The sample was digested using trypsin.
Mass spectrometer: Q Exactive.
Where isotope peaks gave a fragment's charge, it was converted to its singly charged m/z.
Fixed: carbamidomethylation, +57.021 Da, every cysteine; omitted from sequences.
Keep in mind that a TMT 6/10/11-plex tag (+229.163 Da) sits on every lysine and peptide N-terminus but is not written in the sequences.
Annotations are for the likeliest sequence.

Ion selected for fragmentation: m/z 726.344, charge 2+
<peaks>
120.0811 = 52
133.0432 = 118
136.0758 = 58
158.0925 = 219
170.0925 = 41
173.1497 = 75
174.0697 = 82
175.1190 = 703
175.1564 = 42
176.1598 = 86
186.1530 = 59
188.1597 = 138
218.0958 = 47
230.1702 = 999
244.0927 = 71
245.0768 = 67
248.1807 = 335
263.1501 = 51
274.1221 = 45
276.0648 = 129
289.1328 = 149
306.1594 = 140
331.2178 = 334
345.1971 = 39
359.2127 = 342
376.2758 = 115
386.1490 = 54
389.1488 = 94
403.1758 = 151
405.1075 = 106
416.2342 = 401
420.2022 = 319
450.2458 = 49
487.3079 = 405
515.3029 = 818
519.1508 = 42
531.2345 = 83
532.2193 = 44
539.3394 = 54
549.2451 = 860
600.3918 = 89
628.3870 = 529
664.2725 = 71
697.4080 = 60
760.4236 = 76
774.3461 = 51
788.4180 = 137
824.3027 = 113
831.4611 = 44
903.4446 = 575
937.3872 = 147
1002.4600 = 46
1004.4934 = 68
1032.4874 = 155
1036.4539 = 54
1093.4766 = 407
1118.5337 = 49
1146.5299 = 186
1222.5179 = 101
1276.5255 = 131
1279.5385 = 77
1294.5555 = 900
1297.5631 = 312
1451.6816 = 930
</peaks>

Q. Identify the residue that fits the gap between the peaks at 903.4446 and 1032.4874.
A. Gap: 129.0428 | Match: glutamate (E) | Residue mass: 129.0426

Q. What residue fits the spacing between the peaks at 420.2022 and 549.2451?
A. gap=129.0429; residue=glutamate (E); residue mass=129.0426

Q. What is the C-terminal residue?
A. Arginine, symbol R.

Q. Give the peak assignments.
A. y1 at 175.1190, y2 at 306.1594, y3 at 420.2022, y4 at 549.2451, y5 at 664.2725, y6 at 824.3027, y7 at 937.3872, y8 at 1036.4539, y9 at 1093.4766, b1 at 359.2127, b2 at 416.2342, b3 at 515.3029, b4 at 628.3870, b5 at 788.4180, b6 at 903.4446, b7 at 1032.4874, b8 at 1146.5299, y1-17 at 158.0925, y2-17 at 289.1328, y3-17 at 403.1758, y4-18 at 531.2345, y4-17 at 532.2193, a1 at 331.2178, a3 at 487.3079, a4 at 600.3918, a5 at 760.4236, a7 at 1004.4934, a8 at 1118.5337, parent at 1451.6816, int. EN at 244.0927, int. DE at 245.0768, int. LC at 274.1221, int. CD at 276.0648, int. LCD at 389.1488, int. CDE at 405.1075, int. CDEN at 519.1508, imm. C(cam) at 133.0432, whole tag at 230.1702

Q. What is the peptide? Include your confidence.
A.
  EGVLCDENMR (confident)

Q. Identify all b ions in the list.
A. b1, b2, b3, b4, b5, b6, b7 and b8.